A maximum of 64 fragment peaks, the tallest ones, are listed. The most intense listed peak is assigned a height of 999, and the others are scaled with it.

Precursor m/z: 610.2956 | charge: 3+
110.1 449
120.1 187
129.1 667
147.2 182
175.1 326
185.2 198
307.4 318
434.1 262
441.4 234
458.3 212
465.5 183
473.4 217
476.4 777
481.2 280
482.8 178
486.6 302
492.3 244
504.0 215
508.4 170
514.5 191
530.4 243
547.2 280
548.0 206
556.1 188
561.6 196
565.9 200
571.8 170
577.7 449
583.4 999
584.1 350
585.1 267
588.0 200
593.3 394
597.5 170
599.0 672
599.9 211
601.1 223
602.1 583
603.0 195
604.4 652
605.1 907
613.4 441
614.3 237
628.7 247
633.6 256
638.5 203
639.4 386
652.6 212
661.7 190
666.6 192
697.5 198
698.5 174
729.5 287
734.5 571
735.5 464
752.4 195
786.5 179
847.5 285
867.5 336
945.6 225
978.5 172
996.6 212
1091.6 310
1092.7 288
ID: QGSVHFLDM[Oxidation]NAHSLTR 90%
Modified residues: oxidation on M9
Molecular formula: C77H121N25O25S
Precursor error: -2.0 ppm
Backbone bonds with an ion: 5 of 15
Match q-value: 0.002
Species: Toxoplasma gondii
Residues the ladder does not order: Q1-V4, H5-D8, M9-A11, S13-T15
Explained peaks: {"immonium H": 110.1, "immonium F": 120.1, "y1": 175.1, "y5 2+": 307.4, "y4-H2O": 458.3, "y8 2+": 473.4, "y4": 476.4, "y12 3+": 486.6, "b5-NH3": 492.3, "precursor-H2O 3+": 604.4, "y5": 613.4, "y5 isotope": 614.3, "y12 2+": 729.5, "b7-NH3": 752.4, "y8": 945.6}

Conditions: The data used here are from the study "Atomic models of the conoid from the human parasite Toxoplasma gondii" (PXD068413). Biological source: Toxoplasma gondii. The digest was prepared with trypsin. The peptides were measured on Orbitrap Eclipse. MS2 resolution: low (0.5 m/z tolerance).